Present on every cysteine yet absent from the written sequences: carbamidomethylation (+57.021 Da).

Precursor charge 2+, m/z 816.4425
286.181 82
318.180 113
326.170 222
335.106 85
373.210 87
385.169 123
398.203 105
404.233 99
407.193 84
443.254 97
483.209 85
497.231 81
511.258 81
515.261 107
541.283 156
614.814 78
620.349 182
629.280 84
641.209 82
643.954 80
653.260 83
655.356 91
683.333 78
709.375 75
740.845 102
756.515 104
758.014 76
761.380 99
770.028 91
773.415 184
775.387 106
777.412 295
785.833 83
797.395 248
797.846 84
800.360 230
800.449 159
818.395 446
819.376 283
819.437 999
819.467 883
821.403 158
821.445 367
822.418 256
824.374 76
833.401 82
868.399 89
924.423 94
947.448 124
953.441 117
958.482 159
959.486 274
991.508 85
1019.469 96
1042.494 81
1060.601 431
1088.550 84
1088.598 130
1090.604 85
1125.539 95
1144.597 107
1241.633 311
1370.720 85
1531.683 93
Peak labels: 777.412 y(7) | 1060.601 y(10) | 326.170 b(3)-18
Best match: ETIEVGLINSTQVTK (toss-up)
Observed mass: 1630.870 Da

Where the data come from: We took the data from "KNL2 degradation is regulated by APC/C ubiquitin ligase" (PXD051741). In terms of species, the sample is from Arabidopsis thaliana. Conditions of this sample: extract: IgG bead affinity purification, in-gel tryptic digest. Digested with trypsin. What were the spectra measured on? maXis.